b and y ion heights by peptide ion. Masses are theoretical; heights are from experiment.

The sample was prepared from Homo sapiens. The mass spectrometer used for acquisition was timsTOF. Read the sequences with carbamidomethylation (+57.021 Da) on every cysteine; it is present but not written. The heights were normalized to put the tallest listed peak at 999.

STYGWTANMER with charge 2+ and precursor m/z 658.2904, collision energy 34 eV
peak(721.330, 999) "y6"
peak(964.431, 602) "y8"
peak(1127.494, 418) "y9"
peak(409.172, 380) "b4"
peak(435.202, 256) "y3"
peak(549.245, 248) "y4"
peak(595.251, 218) "b5"
peak(907.409, 205) "y7"
peak(352.150, 196) "b3"
peak(767.336, 188) "b7"
peak(620.282, 158) "y5"

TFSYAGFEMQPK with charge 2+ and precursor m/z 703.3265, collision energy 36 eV
peak(907.434, 999) "y8"
peak(836.397, 844) "y7"
peak(1157.530, 639) "y10"
peak(632.307, 501) "y5"
peak(249.123, 435) "b2"
peak(779.376, 324) "y6"
peak(336.155, 316) "b3"
peak(244.166, 180) "y2"
peak(1070.498, 180) "y9"
peak(372.224, 150) "y3"
peak(570.256, 144) "b5"
peak(774.346, 136) "b7"
peak(499.219, 130) "b4"
peak(1034.429, 123) "b9"
peak(1162.487, 123) "b10"
peak(503.265, 92) "y4"
peak(627.277, 77) "b6"
peak(903.388, 61) "b8"

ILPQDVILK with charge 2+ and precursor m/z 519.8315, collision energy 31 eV
peak(812.488, 999) "y7"
peak(587.376, 634) "y5"
peak(227.175, 453) "b2"
peak(666.382, 346) "b6"
peak(373.281, 250) "y3"
peak(715.435, 192) "y6"
peak(472.349, 169) "y4"
peak(925.572, 92) "y8"

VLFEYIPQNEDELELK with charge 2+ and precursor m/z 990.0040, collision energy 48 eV
peak(652.334, 999) "b5"
peak(489.271, 768) "b4"
peak(360.228, 541) "b3"
peak(1327.674, 507) "y11"
peak(631.366, 497) "y5"
peak(502.324, 448) "y4"
peak(1214.590, 433) "y10"
peak(990.529, 359) "b8"
peak(746.393, 320) "y6"
peak(765.418, 261) "b6"
peak(989.479, 256) "y8"
peak(1619.780, 202) "y13"
peak(875.436, 162) "y7"

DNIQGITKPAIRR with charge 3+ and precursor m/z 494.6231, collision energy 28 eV
peak(506.325, 999) "y9^2+"
peak(570.354, 685) "y10^2+"
peak(626.896, 281) "y11^2+"
peak(306.701, 139) "y5^2+"
peak(421.272, 139) "y7^2+"
peak(343.161, 132) "b3"
peak(612.394, 116) "y5"
peak(954.621, 116) "y8"
peak(230.077, 86) "b2"
peak(515.341, 66) "y4"
peak(1011.642, 66) "y9"
peak(370.748, 61) "y6^2+"
peak(841.537, 59) "y7"
peak(683.917, 58) "y12^2+"
peak(528.241, 54) "b5"
peak(477.814, 47) "y8^2+"
peak(444.304, 43) "y3"
peak(740.489, 32) "y6"
peak(1139.701, 25) "y10"